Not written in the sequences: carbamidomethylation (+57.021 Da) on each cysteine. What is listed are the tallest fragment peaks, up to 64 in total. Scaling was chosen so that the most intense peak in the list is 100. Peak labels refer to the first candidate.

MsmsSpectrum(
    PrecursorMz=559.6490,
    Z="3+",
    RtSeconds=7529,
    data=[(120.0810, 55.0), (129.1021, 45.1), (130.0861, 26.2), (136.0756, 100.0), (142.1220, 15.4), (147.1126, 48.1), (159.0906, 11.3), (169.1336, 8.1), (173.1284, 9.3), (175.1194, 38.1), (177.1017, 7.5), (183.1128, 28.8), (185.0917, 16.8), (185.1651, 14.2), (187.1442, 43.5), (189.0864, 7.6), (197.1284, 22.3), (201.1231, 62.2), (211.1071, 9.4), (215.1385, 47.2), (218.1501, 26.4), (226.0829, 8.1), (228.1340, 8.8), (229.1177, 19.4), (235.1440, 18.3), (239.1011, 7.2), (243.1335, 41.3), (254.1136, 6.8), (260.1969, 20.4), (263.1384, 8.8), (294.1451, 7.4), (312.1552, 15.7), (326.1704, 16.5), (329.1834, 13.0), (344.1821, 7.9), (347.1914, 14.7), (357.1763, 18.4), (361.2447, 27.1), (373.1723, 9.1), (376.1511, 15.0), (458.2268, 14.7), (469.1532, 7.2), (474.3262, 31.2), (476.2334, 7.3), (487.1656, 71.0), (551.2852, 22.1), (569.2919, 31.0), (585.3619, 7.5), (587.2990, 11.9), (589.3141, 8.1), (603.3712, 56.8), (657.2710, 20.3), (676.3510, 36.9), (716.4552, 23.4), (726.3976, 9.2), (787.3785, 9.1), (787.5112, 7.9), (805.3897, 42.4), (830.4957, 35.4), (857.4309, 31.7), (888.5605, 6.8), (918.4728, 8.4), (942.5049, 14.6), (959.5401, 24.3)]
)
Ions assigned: y5 at 603.3712, y1 at 147.1126, b2 at 215.1385, y1-18 at 129.1021, a2 at 187.1442, y7 at 830.4957, y4 at 474.3262, y3 at 361.2447, y1-17 at 130.0861, y8 at 959.5401, y6 at 716.4552, b2-18 at 197.1284, y2 at 260.1969, internal-IEN at 357.1763, internal-TIE-18 at 326.1704, internal-TIEN at 458.2268, y8-17 at 942.5049, b6-18 at 587.2990, internal-TIE at 344.1821, y5-18 at 585.3619
Call: LTTSTTIENIEITIK (99%)
Modified residues: none
Formula: C73H129N17O27
Calculated monoisotopic mass: 1675.9244 Da
Intensity explained: 37%
Backbone bonds with an ion: 9 of 14
Source protein: Gamma-adducin (Add3, Q9QYB5)
Organism: Mus musculus
Precursor neutral mass: 1675.925 Da
Stretches of unproven order: L1-T2, T3-I7

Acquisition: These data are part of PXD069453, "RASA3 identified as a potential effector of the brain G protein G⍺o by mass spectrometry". Sample species: Mus musculus. The sample: material: whole brain lysate immunoprecipitate; treatment: control IgG IP; extract: gel plug in-gel tryptic digest. Proteins were subjected to digestion with trypsin. Fragmentation by HCD; spectra measured on Q Exactive Plus.